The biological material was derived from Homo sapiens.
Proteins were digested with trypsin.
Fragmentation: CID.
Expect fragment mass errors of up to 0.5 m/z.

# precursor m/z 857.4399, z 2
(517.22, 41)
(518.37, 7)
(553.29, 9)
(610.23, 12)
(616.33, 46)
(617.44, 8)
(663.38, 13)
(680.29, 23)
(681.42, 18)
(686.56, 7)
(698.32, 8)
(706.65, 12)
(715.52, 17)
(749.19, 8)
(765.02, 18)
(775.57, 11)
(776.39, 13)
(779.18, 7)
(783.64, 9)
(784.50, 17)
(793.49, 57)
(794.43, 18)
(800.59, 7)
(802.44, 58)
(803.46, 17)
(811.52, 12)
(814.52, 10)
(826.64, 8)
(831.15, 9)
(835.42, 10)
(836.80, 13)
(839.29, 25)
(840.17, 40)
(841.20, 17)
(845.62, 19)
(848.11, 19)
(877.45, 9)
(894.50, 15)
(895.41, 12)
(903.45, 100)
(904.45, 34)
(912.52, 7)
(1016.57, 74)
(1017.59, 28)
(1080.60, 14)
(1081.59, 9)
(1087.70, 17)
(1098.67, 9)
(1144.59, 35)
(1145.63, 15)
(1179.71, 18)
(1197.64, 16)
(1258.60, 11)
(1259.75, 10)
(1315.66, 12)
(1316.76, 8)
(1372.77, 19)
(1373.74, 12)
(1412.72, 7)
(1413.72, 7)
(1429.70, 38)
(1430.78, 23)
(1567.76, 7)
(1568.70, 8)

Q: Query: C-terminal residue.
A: Lysine (K)

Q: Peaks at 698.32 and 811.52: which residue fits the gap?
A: The gap comes to 113.20. The residue that fits is leucine or isoleucine (L/I), residue mass 113.08.

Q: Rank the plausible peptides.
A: GAGVGGGNGALTWVNNAAK, probability 99%

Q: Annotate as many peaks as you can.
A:
517.22	y5
518.37	y5 13C
553.29	b8-NH3
610.23	b9-NH3
616.33	y6
617.44	y6 13C
680.29	b10-H2O
698.32	b10
715.52	y15^2+
765.02	y16^2+
784.50	y7-H2O or y17-H2O^2+
793.49	y17^2+
802.44	y7
803.46	y7 13C
811.52	b11
894.50	b12-H2O
903.45	y8
904.45	y8 13C
912.52	b12
1016.57	y9
1017.59	y9 13C
1080.60	b13-H2O
1081.59	b13-H2O 13C
1087.70	y10
1098.67	b13
1144.59	y11
1145.63	y11 13C
1197.64	b14
1258.60	y12
1259.75	y12 13C
1315.66	y13
1316.76	y13 13C
1372.77	y14
1373.74	y14 13C
1412.72	y15-NH3
1413.72	y15-NH3 13C
1429.70	y15
1430.78	y15 13C
1568.70	y17-NH3

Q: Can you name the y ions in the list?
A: y5, y6, y7, y8, y9, y10, y11, y12, y13, y14, y15, y16 and y17.

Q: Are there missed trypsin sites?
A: Count: 0.

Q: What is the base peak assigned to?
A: Peak m/z 903.45 -> y8: the last 8 residues (TWVNNAAK), charge 1+.

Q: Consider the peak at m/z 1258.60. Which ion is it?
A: The peak at m/z 1258.60 belongs to y12, i.e. the last 12 residues (NGALTWVNNAAK), charge 1+.